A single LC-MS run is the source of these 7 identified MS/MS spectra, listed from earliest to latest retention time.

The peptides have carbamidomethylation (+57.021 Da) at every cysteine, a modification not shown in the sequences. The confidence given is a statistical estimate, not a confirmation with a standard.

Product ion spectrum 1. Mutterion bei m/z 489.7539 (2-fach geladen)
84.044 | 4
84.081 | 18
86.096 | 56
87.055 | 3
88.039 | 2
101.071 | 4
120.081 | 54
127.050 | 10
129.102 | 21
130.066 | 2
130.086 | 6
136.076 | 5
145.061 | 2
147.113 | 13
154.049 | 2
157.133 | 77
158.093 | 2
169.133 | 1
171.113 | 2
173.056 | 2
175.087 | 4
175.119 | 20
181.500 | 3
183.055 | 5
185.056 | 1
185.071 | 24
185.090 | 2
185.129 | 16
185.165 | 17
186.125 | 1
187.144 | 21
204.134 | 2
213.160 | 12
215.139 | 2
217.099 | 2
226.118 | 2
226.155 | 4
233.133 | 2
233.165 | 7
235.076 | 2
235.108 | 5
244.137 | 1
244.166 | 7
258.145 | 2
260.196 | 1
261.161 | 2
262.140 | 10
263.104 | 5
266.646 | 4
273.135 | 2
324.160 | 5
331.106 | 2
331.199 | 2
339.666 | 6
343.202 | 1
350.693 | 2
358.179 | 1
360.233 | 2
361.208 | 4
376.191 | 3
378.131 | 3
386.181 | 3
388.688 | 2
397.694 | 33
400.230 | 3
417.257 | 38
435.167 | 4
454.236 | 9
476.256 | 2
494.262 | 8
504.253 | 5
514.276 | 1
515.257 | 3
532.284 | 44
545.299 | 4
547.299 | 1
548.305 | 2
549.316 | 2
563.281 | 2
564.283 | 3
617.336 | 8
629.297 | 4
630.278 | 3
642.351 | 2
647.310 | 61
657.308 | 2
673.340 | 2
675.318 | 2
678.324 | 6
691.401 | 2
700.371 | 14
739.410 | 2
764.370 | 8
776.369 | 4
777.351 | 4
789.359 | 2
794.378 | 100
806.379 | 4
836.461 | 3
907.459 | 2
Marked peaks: 84.08 = imm K-NH3 | 86.10 = imm L/I | 88.04 = imm D | 120.08 = imm F | 145.06 = internal DG-CO | 157.13 = a(2) | 158.09 = y(1)-NH3 | 173.06 = internal DG | 175.12 = y(1) | 185.13 = b(2) | 186.13 = internal GK | 233.17 = internal LF-CO | 235.11 = internal FD-CO | 261.16 = internal LF | 263.10 = internal FD | 266.65 = y(5)^2+ | 324.16 = y(6)^2+ | 360.23 = y(3) | 378.13 = internal FDD | 388.69 = y(7)-H2O^2+ | 397.69 = y(7)^2+ | 400.23 = y(4)-NH3 | 417.26 = y(4) | 454.24 = y(8)^2+ | 514.28 = y(5)-H2O | 515.26 = y(5)-NH3 | 532.28 = y(5) | 629.30 = y(6)-H2O | 647.31 = y(6) | 776.37 = y(7)-H2O | 777.35 = y(7)-NH3 | 794.38 = y(7) | 907.46 = y(8)
Suggested sequence: ALFDDGGKR, probability 99%
Modified residues: none
From protein: Translation initiation factor IF-2, chloroplastic (KIW84_010146, A0A9D4YJ53)
Order taken from the database: G7-K8
Likely interfering peptide: TIM(ox)IQNSR/2 at m/z 489.76, with 215.14 = b(2) | 376.19 = y(3) | 504.25 = y(4) | 617.34 = y(5) | 764.37 = y(6)

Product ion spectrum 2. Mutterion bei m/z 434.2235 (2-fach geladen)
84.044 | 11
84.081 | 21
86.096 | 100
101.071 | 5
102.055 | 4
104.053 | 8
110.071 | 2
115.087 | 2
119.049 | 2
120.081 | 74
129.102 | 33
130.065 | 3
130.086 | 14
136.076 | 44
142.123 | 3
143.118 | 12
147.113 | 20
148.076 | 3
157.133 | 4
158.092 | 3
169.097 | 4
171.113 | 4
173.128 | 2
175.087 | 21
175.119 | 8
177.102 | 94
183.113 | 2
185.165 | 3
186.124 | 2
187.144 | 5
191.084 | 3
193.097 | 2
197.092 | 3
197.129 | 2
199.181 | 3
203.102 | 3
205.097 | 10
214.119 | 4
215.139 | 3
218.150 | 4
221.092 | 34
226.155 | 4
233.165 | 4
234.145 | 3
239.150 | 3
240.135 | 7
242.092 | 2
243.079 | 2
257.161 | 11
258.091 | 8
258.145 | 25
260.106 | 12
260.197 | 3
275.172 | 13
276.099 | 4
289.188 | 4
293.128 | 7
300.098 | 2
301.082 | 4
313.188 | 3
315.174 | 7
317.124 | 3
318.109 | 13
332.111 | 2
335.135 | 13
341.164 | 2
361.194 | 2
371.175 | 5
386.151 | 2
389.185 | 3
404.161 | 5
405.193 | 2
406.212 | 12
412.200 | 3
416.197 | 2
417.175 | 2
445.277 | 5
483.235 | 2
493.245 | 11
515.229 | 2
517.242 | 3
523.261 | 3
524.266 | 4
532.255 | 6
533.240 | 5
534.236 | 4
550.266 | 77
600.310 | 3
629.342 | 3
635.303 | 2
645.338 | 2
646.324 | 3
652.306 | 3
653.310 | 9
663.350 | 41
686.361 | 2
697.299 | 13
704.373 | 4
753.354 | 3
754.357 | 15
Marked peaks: 84.04 = imm Q-NH3 | 84.08 = imm K-NH3 | 86.10 = imm L/I | 101.07 = imm Q | 104.05 = imm M | 120.08 = imm F | 129.10 = y(1)-H2O | 130.09 = y(1)-NH3 | 143.12 = internal IG-CO | 147.11 = y(1) | 171.11 = internal IG | 177.10 = a(2) | 205.10 = b(2) | 257.16 = y(2)-H2O | 258.09 = internal GSM-H2O | 258.15 = y(2)-NH3 | 260.11 = internal MQ | 275.17 = y(2) | 276.10 = internal GSM | 389.19 = y(3)-NH3 | 404.16 = internal GSMQ | 406.21 = y(3) | 493.25 = y(4) | 532.26 = y(5)-H2O | 533.24 = y(5)-NH3 | 550.27 = y(5) | 645.34 = y(6)-H2O | 646.32 = y(6)-NH3 | 663.35 = y(6)
Suggested sequence: GFIGSMQK, probability 99%
Modified residues: none
From protein: Protein RETICULATA, chloroplastic (KIW84_034296, A0A9D4Y2F9)
Order taken from the database: G1-F2

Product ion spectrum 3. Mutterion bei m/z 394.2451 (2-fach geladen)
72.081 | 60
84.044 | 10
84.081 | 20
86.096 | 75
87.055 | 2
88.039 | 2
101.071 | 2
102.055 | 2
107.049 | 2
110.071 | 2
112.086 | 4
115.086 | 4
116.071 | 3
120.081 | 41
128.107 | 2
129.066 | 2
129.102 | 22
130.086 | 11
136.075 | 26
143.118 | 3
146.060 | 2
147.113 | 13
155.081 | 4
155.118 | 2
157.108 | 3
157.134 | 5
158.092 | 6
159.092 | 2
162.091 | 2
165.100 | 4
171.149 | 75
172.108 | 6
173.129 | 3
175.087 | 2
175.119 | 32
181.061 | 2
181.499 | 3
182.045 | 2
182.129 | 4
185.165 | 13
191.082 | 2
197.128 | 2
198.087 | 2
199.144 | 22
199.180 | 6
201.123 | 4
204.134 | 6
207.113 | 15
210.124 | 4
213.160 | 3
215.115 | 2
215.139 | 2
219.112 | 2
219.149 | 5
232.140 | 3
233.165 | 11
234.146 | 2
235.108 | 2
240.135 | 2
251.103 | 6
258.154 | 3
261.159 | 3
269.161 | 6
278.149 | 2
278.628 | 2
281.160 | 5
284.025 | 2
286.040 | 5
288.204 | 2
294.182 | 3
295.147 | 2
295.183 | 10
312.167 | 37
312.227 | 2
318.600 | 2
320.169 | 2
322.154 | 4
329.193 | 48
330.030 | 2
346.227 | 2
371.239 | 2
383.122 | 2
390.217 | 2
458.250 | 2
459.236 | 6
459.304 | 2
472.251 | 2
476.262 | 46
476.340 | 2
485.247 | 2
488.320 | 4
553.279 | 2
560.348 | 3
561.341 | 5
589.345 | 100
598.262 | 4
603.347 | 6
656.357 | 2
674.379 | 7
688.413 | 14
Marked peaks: 72.08 = imm V | 86.10 = imm L/I | 112.09 = imm R-NH3 | 120.08 = imm F | 155.08 = internal PG | 157.11 = y(1)-H2O | 158.09 = y(1)-NH3 | 171.15 = a(2) | 175.12 = y(1) | 185.17 = internal VI-CO | 199.14 = b(2) | 213.16 = internal VI | 215.12 = y(2)-NH3 | 232.14 = y(2) | 233.17 = internal IF-CO | 261.16 = internal IF | 312.17 = y(3)-NH3 | 312.23 = b(3) | 329.19 = y(3) | 458.25 = y(4)-H2O | 459.24 = y(4)-NH3 | 476.26 = y(4) | 589.35 = y(5) | 688.41 = y(6)
Suggested sequence: VVIFPGR, probability 99%
Modified residues: none
From protein: Carboxymethylenebutenolidase homolog (KIW84_010003, A0A9D4YIN0)
Order taken from the database: none

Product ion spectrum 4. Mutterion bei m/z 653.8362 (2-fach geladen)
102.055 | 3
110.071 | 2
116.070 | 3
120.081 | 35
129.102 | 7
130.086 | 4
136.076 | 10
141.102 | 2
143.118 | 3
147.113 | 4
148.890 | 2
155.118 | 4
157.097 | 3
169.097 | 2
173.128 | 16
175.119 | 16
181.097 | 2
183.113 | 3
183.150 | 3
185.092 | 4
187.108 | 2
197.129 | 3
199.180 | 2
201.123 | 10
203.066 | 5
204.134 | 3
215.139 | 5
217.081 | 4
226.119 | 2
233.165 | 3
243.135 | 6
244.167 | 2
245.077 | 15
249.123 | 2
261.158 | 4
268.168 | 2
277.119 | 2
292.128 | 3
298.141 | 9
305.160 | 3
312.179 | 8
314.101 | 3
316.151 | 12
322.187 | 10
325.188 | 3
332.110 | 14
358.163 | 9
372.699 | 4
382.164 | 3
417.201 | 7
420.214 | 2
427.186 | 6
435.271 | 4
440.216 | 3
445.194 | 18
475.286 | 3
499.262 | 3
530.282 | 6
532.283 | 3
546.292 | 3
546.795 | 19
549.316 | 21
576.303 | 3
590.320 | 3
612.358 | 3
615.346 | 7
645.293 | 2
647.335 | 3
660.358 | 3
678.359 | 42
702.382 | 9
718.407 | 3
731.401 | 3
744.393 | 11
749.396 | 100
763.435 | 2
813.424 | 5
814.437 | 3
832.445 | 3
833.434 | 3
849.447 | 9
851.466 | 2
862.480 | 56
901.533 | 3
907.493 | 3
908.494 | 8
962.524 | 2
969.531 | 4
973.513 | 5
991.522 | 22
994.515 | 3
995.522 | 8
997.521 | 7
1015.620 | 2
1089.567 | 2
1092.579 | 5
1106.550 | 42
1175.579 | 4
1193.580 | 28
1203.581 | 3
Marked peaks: 102.06 = imm E | 120.08 = imm F | 173.13 = a(2) | 175.12 = y(1) | 183.11 = b(2)-H2O | 201.12 = b(2) | 203.07 = internal SD | 215.14 = internal EL-CO | 217.08 = internal DE-CO | 233.17 = internal LF-CO | 243.14 = internal EL | 245.08 = internal DE | 261.16 = internal LF | 298.14 = b(3)-H2O | 305.16 = y(2)-NH3 | 314.10 = internal SDE-H2O | 316.15 = b(3) | 322.19 = y(2) | 332.11 = internal SDE | 358.16 = internal DEL | 417.20 = a(4) | 427.19 = b(4)-H2O | 435.27 = y(3) | 445.19 = b(4) | 549.32 = y(4) | 678.36 = y(5) | 749.40 = y(6) | 862.48 = y(7) | 973.51 = y(8)-H2O | 991.52 = y(8) | 1106.55 = y(9) | 1175.58 = y(10)-H2O | 1193.58 = y(10)
Suggested sequence: LSDELAENLFR, probability 99%
Modified residues: none
Order taken from the database: none

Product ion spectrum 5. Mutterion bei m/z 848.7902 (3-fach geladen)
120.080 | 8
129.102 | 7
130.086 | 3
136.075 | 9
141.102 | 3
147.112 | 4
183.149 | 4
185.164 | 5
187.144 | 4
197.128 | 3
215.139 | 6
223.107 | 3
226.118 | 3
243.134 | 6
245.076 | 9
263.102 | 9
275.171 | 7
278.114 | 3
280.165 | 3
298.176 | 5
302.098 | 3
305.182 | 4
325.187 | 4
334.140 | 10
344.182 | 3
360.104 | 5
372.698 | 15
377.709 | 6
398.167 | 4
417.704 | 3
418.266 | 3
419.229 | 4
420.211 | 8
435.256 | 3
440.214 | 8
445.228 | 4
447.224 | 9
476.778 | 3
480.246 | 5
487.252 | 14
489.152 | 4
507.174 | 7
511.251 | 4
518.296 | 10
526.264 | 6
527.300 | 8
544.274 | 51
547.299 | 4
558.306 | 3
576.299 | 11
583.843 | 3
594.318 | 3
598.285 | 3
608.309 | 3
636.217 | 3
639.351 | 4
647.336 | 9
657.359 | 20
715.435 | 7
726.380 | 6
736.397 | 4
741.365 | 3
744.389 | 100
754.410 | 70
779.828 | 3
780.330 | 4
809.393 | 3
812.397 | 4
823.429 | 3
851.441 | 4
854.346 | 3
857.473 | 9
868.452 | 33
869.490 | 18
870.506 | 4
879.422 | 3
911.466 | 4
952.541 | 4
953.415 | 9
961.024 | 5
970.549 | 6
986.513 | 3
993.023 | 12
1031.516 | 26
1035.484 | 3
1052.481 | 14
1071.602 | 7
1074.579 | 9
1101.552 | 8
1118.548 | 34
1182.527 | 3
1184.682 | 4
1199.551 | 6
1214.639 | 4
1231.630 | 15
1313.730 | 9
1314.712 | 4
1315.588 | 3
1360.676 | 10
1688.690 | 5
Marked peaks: 129.10 = y(1)-H2O | 130.09 = y(1)-NH3 | 136.08 = imm Y | 147.11 = y(1) | 185.16 = a(2) | 187.14 = internal IT-CO | 197.13 = internal IT-H2O | 215.14 = internal IT | 243.13 = internal LE | 275.17 = y(3) | 278.11 = internal YN | 325.19 = internal NPI | 344.18 = internal TLE | 377.71 = y(8)^2+ | 435.26 = b(8)^2+ | 445.23 = internal TTLE | 476.78 = b(9)-H2O^2+ | 480.25 = internal PIGPD | 487.25 = y(5) | 526.26 = y(6)-H2O | 527.30 = b(10)-H2O^2+ | 544.27 = y(6) | 583.84 = b(11)-H2O^2+ | 639.35 = b(6)-H2O | 657.36 = b(6) | 736.40 = y(8)-H2O | 754.41 = y(8) | 868.45 = y(9) | 952.54 = b(9)-H2O | 970.55 = b(9) | 1031.52 = y(10) | 1071.60 = b(10) | 1118.55 = y(11) | 1184.68 = b(11) | 1214.64 = y(23)-NH3^2+ | 1231.63 = y(12) | 1313.73 = b(12) | 1360.68 = y(13)
Suggested sequence: VLKDNSVITTLELSYNPIGPDGAK, probability 99%
Modified residues: none
From protein: Protein NLRC3 (KIW84_023345, A0A9D4YDX6)
Order taken from the database: V1-S6, V7-I8, P17-I18, P20-D21, G22-A23
Likely interfering peptide: FDAILPPGTGAIM(ox)AVGSSQPTVVATK/3 at m/z 848.78, with 263.10 = b(2) | 334.14 = b(3) | 418.27 = y(4) | 447.22 = b(4) | 715.44 = y(7) | 1074.58 = y(11)

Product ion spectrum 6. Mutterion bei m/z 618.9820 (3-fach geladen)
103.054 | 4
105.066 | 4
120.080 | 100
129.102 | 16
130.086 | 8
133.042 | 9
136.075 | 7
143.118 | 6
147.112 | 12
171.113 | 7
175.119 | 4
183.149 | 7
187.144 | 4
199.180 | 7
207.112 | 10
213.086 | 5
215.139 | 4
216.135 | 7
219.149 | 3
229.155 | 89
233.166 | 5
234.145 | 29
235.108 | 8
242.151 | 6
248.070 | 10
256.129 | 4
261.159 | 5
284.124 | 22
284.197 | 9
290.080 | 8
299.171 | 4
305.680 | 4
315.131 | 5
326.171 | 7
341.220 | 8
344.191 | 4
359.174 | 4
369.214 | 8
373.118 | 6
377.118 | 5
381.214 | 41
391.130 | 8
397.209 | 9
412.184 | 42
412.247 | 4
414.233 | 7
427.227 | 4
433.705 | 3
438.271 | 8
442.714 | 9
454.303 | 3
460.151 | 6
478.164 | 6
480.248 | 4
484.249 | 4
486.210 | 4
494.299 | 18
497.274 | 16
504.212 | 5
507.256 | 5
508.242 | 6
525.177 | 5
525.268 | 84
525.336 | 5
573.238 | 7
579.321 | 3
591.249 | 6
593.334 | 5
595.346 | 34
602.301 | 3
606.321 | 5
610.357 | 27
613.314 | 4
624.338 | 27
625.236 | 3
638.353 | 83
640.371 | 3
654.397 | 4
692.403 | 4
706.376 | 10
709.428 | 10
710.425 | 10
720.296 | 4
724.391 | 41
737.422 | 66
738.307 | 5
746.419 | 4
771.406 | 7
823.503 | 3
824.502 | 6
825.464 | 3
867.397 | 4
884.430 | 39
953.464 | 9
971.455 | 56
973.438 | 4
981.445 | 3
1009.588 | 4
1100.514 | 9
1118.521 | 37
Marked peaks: 120.08 = imm F | 129.10 = y(1)-H2O | 130.09 = y(1)-NH3 | 133.04 = imm C(cam) | 147.11 = y(1) | 183.15 = a(2) | 187.14 = internal TL-CO | 207.11 = internal FS-CO | 215.14 = internal TL | 216.14 = y(2)-H2O | 233.17 = internal LF-CO | 234.15 = y(2) | 235.11 = internal FS | 242.15 = internal QI | 248.07 = internal SC | 261.16 = internal LF | 284.12 = internal PGE | 290.08 = internal CE | 315.13 = internal GEQ | 341.22 = internal QIV | 369.21 = a(4) | 373.12 = internal CET-H2O | 381.21 = y(3) | 391.13 = internal CET | 397.21 = b(4) | 412.18 = internal PGEQ | 433.71 = y(7)-H2O^2+ | 442.71 = y(7)^2+ | 478.16 = internal SCET | 494.30 = y(4) | 497.27 = a(5) | 504.21 = internal CETL | 507.26 = b(5)-H2O | 508.24 = b(5)-NH3 | 525.27 = b(5) | 595.35 = y(5) | 610.36 = a(6) | 613.31 = p-NH3^3+ | 624.34 = internal PGEQIV | 638.35 = b(6) | 706.38 = y(6)-H2O | 709.43 = a(7) | 724.39 = y(6) | 737.42 = b(7) | 867.40 = y(7)-NH3 | 971.46 = y(8) | 1100.51 = y(9)-H2O | 1118.52 = y(9)
Suggested sequence: LPGEQIVFSCETLFSK, probability 99%
Modified residues: only the fixed ones
Order taken from the database: L1-E4

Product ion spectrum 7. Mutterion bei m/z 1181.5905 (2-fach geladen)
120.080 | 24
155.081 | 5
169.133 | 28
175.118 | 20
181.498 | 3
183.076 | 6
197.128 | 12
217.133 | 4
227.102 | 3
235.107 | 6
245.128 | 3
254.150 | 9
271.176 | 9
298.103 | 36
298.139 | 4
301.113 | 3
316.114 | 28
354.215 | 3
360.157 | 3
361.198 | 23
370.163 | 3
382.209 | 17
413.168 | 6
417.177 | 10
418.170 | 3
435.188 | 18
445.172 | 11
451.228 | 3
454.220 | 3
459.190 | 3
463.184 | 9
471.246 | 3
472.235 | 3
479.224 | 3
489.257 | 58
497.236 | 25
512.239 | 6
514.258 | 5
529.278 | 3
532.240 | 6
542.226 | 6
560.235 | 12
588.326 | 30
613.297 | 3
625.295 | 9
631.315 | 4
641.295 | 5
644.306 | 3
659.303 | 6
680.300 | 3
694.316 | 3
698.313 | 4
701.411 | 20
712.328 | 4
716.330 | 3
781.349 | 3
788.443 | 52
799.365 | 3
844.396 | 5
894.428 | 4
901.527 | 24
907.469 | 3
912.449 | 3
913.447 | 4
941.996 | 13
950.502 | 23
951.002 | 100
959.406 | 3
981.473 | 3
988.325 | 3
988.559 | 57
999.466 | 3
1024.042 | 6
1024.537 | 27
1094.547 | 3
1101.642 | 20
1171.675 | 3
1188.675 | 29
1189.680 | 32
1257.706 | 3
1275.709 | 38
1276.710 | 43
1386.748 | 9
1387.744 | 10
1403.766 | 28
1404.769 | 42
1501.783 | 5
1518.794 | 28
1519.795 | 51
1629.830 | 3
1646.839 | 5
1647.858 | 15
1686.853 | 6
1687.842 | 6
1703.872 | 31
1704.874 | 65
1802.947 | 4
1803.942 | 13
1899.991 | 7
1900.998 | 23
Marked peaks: 120.08 = imm F | 169.13 = internal PV-CO | 175.12 = y(1) | 183.08 = b(2)-H2O | 197.13 = internal PV | 217.13 = internal FP-CO | 245.13 = internal FP | 254.15 = internal PVG | 298.10 = b(3)-H2O | 301.11 = internal GQD | 316.11 = b(3) | 360.16 = internal DFP | 361.20 = y(2) | 382.21 = internal PVGQ | 435.19 = a(4) | 445.17 = b(4)-H2O | 463.18 = b(4) | 471.25 = y(3)-H2O | 472.24 = y(3)-NH3 | 489.26 = y(3) | 497.24 = internal PVGQD | 532.24 = a(5) | 542.23 = b(5)-H2O | 560.24 = b(5) | 588.33 = y(4) | 625.30 = internal PVGQDQ | 641.30 = b(6)-H2O | 659.30 = b(6) | 698.31 = b(7)-H2O | 701.41 = y(5) | 716.33 = b(7) | 788.44 = y(6) | 901.53 = y(7) | 942.00 = y(17)-NH3^2+ | 950.50 = y(17)^2+ | 959.41 = b(9) | 988.56 = y(8) | 1024.04 = y(18)^2+ | 1101.64 = y(9) | 1188.68 = y(10) | 1189.68 = y(10) isotope | 1257.71 = y(11)-H2O | 1275.71 = y(11) | 1276.71 = y(11) isotope | 1386.75 = y(12)-NH3 | 1387.74 = y(12)-NH3 isotope | 1403.77 = y(12) | 1404.77 = y(12) isotope | 1518.79 = y(13) | 1519.80 = y(13) isotope | 1629.83 = y(14)-NH3 | 1646.84 = y(14) | 1686.85 = y(15)-NH3 | 1687.84 = y(15)-NH3 isotope | 1703.87 = y(15) | 1802.95 = y(16) | 1899.99 = y(17)
Suggested sequence: EADFPVGQDQSSLSLSLVQWR, probability 99%
Modified residues: none
Order taken from the database: E1-D3

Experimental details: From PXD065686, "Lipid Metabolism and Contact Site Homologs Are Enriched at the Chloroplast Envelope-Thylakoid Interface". The sample derives from Lathyrus oleraceus. Sample conditions: material: chloroplast membrane fraction; extract: sucrose gradient membrane fraction, in-gel tryptic digest. The digest was prepared with trypsin. MS/MS acquired on Orbitrap Eclipse.